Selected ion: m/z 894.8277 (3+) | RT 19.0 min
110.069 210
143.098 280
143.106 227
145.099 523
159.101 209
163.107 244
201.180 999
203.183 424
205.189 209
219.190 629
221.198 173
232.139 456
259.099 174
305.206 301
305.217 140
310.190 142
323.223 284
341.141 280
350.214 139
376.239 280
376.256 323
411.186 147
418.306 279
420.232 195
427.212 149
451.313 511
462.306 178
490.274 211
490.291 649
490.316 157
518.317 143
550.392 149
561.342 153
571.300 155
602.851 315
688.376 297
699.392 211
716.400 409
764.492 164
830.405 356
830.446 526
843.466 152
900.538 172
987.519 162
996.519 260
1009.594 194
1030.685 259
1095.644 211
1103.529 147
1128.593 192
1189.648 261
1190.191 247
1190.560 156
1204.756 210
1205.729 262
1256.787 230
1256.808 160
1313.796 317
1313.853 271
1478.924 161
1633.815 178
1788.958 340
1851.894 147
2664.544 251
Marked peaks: y1 +K(itraq8) at 451.313 | y3 +FK(itraq8) at 1030.685 | y5 +PE at 1256.787 | y6 +G at 1313.796 | b1 +(itraq8)-A at 376.256 | b2 +N at 490.291 | b4 +PE at 716.400 | b5 +N at 830.446 | b7-H2O at 996.519 | a2 at 462.306
Rank 1: (itraq8)-ANPENPSIELGPEFK(itraq8)K(itraq8) (confident)
Precursor error: -20.3 ppm
Matched intensity: 22%
Observed mass: 2681.461 Da
Order not fixed by the main ion series: P3-E4, P6-L10, P12-E13, F14-K15

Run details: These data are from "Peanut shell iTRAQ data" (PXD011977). The sample was sourced from Arachis hypogaea. Sample details: run type: fraction series; material: shell; extract: high-pH reversed-phase peptide fraction; itraq channels: mixed treatment conditions. The protease used was trypsin. Data acquired on TripleTOF 5600.